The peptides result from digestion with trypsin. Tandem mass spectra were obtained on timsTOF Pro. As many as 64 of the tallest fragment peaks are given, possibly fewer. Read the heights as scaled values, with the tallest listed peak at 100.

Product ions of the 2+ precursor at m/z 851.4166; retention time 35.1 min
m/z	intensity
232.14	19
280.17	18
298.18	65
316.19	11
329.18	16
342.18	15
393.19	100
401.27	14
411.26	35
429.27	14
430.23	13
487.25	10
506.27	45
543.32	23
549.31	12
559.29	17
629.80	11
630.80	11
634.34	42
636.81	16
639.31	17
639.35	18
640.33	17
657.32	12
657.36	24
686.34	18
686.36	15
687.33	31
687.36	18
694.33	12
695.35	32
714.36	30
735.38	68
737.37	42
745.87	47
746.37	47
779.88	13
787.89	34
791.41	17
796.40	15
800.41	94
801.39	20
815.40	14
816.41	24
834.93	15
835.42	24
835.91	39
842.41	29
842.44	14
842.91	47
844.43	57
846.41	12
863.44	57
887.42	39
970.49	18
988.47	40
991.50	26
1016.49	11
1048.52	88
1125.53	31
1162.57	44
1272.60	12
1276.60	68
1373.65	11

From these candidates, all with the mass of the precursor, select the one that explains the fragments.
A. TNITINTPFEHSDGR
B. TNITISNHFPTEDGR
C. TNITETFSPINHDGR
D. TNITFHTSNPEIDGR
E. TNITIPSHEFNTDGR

The answer is D, TNITFHTSNPEIDGR.

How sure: confident, 99%
Peak labels: y2 at 232.14 | b3 at 329.18 | b4 at 430.23 | b5-H2O at 559.29 | y11^2 at 636.81 | y6 at 686.34 | a6 at 686.36 | y12^2 at 687.33 | b6 at 714.36 | b7 at 815.40 | precursor-H2O^2 at 842.41 | precursor-NH3^2 at 842.91 | y8 at 887.42 | y9 at 988.47 | b9 at 1016.49 | y10 at 1125.53 | y11 at 1272.60 | y12 at 1373.65